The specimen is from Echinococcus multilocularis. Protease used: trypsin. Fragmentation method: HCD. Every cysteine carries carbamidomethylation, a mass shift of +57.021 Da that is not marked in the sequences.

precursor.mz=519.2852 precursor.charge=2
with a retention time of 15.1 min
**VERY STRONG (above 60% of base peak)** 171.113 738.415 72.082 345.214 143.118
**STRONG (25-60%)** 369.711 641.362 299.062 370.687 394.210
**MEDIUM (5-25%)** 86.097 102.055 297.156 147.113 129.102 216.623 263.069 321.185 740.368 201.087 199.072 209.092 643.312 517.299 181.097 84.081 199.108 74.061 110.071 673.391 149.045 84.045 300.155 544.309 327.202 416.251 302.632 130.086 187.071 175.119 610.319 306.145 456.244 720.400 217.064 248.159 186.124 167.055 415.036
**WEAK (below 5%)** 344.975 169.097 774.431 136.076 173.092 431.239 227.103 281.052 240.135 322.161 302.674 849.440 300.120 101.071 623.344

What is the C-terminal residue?
Residue: lysine (K).

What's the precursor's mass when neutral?
1036.556 Da [(m/z − 1.00728) × 2].

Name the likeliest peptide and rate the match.
VAEPPAQPTK (confident)

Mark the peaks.
y1 147.113; y2 248.159; y3 345.214; y5 544.309; y6 641.362; y6++ 321.185; y7 738.415; y7++ 369.711; b2 171.113; b3 300.155; y1-H2O 129.102; y1-NH3 130.086; y3-H2O 327.202; y4-NH3 456.244; y7-H2O 720.400; y8-H2O 849.440; a2 143.118; int(PA) 169.097; int(AE-CO) 173.092; int(PT-H2O) 181.097; int(PT) 199.108; int(AE) 201.087; int(EP-H2O) 209.092; int(EP) 227.103; int(PAQ) 297.156; int(PPAQ) 394.210; immonium V 72.082; immonium T 74.061; immonium E-H2O 84.045; immonium K-NH3 84.081; immonium Q 101.071; immonium E 102.055

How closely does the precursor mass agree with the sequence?
With a calculated m/z of 519.2849, the error comes to +0.5 ppm.

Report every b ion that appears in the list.
b2 and b3.